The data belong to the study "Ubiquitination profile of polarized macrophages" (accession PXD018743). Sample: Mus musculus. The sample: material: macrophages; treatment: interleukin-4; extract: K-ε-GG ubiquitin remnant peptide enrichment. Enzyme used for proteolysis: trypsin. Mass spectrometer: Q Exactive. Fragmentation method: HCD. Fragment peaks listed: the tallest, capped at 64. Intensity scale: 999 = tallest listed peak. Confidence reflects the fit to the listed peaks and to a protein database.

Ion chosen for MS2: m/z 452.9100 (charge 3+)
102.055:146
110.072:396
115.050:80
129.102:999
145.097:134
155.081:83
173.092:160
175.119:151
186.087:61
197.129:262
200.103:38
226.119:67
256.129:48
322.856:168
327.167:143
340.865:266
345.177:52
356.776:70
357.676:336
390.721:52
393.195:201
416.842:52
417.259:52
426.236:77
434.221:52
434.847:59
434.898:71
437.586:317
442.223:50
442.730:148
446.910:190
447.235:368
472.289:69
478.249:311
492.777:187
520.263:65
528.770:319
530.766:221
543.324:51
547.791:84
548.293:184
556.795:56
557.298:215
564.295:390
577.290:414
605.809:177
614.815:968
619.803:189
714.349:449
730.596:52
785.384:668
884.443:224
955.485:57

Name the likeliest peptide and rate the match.
KTATAVAHC[Carbamidomethyl]K[GG]R (0.99)

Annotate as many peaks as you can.
614.82 is y10 2+, 785.38 is y5, 714.35 is y4, 577.29 is y3, 110.07 is immonium H, 564.30 is y9 2+, 447.24 is prec-NH3 3+, 357.68 is y4 2+, 528.77 is y8 2+, 478.25 is y7 2+, 884.44 is y6, 393.20 is y5 2+, 446.91 is prec-H2O 3+, 605.81 is y10-H2O 2+, 173.09 is int TA, 175.12 is y1, 442.73 is y6 2+, 145.10 is int TA-CO, 155.08 is int TA-H2O, 520.26 is y8-NH3 2+, 955.49 is y7, 417.26 is y2, 345.18 is int TATA, 390.72 is b8 2+, 434.22 is y6-NH3 2+

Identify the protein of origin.
Small ribosomal subunit protein uS9 (Rps16, P14131), residues 17 to 27.